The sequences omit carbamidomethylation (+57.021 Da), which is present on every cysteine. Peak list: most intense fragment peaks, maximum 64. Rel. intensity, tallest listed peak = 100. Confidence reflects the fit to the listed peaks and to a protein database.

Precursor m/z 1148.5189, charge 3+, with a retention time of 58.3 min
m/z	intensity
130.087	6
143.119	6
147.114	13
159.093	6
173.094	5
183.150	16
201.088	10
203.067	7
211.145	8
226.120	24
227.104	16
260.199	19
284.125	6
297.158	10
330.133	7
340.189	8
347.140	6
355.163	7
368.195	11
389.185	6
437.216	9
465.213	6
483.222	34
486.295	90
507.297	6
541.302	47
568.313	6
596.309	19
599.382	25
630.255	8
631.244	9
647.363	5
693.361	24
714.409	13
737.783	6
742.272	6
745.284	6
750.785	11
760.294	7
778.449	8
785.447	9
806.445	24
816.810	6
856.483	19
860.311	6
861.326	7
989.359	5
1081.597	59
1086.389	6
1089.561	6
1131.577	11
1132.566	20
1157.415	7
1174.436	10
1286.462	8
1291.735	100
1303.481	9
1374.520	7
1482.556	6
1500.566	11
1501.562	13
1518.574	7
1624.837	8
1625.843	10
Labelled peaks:
- 147.11: y1 +K
- 260.20: y2 +I
- 486.30: y4 +PE
- 599.38: y5 +I
- 714.41: y6 +D
- 785.45: y7 +A
- 856.48: y8 +A
- 1081.60: y10 +PQ
- 541.30: y10++
- 1291.74: y12 +PL
- 1624.84: y15 +DSM
- 201.09: b2 +AE
- 330.13: b3 +E
- 630.26: b5 +NW
- 745.28: b6 +N(+0.98)
- 860.31: b7 +D
- 989.36: b8 +E
- 1174.44: b10 +NA
- 1303.48: b11 +E
- 1374.52: b12 +A
- 1518.57: b14 +GS
- 130.09: y1-NH3
- 1157.42: b10-NH3
- 1286.46: b11-NH3
- 1500.57: b14-H2O
- 173.09: a2
- 183.15: internal PL-CO
- 203.07: internal DS
- 211.15: internal PL
- 226.12: internal PQ
- 227.10: internal PE
- 297.16: internal PQA
- 340.19: internal IPE
- 347.14: internal AGSM
- 368.20: internal PQAA
- 389.19: internal SMAV
- 483.22: internal PQAAD
- 507.30: internal PLPQA
- 596.31: internal PQAADI
- 159.09: imm(W)
- 1501.56: b14-H2O 13C
- 1625.84: y15 13C
Rank 1: AEENWN(+0.98)DENAEAGSMAVDSMPLPQAADIPEIK
Probability correct: 60%
Alternatives: AEEN(+0.98)WNDENAEAGSMAVDSMPLPQAADIPEIK - 30%
Species: Trichoplusia ni

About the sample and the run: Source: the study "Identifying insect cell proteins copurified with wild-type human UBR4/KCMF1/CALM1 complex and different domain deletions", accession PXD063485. The sample is from Trichoplusia ni. The sample: strain: High Five cells; material: purified recombinant human UBR4/KCMF1/CALM1 complex with copurified insect proteins; extract: HisTrap affinity and size-exclusion purification. Peptides were generated by digestion with trypsin. Instrument used: Orbitrap Exploris 480. Fragmentation used: HCD.